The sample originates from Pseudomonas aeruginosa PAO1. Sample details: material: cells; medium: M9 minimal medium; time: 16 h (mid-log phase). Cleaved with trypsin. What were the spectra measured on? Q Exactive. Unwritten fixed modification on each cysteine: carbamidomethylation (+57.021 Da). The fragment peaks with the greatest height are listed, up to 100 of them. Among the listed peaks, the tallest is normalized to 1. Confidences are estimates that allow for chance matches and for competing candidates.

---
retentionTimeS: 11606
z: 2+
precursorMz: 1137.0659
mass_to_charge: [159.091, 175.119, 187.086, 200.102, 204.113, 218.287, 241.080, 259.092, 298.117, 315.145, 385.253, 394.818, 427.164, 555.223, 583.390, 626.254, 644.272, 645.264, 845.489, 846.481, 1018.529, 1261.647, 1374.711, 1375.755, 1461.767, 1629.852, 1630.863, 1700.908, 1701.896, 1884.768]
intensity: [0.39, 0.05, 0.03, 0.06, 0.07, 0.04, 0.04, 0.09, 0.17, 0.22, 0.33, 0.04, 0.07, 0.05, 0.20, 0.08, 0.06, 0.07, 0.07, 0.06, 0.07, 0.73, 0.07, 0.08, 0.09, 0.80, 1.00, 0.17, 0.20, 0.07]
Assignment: EEWQAPASLPFGDFDVVPLR, 0.90
PTMs: none | Calculated mass: 2272.1164 Da | Error: +0.4 ppm | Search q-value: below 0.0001 | Order not shown by the fragments: W3-Q4, P6-A7, S8-L9, P10-D13, F14-D15, P18-L19
Annotation: 159.091 [W immonium]; 175.119 [y1]; 200.102 [internal QA]; 241.080 [b2-H2O]; 259.092 [b2]; 315.145 [internal WQ]; 385.253 [y3]; 427.164 [b3-H2O]; 555.223 [b4-H2O]; 583.390 [y5]; 626.254 [b5-H2O]; 644.272 [b5]; 845.489 [y7]; 1261.647 [y11]; 1461.767 [y13]; 1629.852 [y15]; 1630.863 [y15 13C]; 1700.908 [y16]; 1701.896 [y16 13C]